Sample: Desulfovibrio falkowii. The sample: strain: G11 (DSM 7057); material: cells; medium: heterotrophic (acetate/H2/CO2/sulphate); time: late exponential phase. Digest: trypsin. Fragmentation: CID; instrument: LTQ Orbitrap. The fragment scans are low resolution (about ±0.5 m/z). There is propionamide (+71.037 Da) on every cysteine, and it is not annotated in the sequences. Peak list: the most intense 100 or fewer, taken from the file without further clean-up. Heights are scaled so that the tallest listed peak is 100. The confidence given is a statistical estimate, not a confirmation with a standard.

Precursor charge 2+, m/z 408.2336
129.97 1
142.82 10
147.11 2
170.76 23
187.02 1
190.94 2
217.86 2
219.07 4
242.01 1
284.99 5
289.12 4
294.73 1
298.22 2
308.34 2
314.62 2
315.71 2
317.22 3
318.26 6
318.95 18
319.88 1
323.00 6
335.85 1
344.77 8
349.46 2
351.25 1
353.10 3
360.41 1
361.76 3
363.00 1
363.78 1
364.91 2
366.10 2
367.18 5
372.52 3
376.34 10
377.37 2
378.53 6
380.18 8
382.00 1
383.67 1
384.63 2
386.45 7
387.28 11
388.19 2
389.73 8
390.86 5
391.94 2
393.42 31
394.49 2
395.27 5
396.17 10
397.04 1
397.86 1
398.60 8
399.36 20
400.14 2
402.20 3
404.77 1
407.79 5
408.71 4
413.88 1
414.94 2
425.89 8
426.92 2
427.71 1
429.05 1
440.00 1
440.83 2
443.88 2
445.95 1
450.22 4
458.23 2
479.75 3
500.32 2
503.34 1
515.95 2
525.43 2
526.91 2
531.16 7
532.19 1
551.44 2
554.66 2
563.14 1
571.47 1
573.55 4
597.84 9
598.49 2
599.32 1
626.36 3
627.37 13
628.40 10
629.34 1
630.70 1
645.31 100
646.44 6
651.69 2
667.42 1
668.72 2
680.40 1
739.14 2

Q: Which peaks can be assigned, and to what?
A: y2 217.86, y3 289.12, y4 402.20, y5 531.16, y6 645.31, b2 170.76, b3 284.99, b4-H2O 396.17, a2 142.82, prec-H2O(2+) 399.36, b4-H2O M+1 397.04, y5 M+1 532.19, y6 M+1 646.44

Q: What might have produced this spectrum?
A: AVNEIAAK
Est. probability: 0.99

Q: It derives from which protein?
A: FAD-linked oxidase C-terminal domain-containing protein (Defa_01960, A0ABQ0E4Q0), residues 356 to 363.

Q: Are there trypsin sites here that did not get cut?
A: Zero missed sites.

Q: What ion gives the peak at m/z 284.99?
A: m/z 284.99 = b3; the first 3 residues (AVN), charge 1+.

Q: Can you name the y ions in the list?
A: y2, y3, y4, y5 and y6.